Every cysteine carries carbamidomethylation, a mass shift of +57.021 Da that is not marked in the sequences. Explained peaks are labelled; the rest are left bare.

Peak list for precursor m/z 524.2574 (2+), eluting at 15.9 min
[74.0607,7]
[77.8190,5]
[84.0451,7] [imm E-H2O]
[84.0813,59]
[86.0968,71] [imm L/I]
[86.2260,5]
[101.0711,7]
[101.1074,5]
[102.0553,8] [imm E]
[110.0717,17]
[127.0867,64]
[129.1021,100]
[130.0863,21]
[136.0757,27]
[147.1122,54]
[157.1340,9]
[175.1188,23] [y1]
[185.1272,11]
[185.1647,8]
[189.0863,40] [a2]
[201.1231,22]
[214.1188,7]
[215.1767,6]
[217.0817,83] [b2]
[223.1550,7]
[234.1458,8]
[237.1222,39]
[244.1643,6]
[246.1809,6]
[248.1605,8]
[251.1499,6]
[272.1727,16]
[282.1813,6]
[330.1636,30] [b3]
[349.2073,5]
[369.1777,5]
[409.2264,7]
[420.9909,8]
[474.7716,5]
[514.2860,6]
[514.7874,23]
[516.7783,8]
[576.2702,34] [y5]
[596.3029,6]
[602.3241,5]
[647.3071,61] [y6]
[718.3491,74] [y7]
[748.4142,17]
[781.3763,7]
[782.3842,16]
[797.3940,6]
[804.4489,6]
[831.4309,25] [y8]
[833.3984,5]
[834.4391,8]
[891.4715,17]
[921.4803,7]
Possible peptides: {"SELAASENAR": "99%"}
Mods: none | Molecular formula: C41H70N14O18 | Calculated mass: 1046.4993 Da | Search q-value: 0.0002 | Measured neutral mass: 1046.500 Da

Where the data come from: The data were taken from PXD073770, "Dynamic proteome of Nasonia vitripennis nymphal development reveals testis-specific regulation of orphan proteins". In terms of species, the sample is from Nasonia vitripennis. The peptides come from proteins digested with trypsin. The instrument used was Q Exactive HF.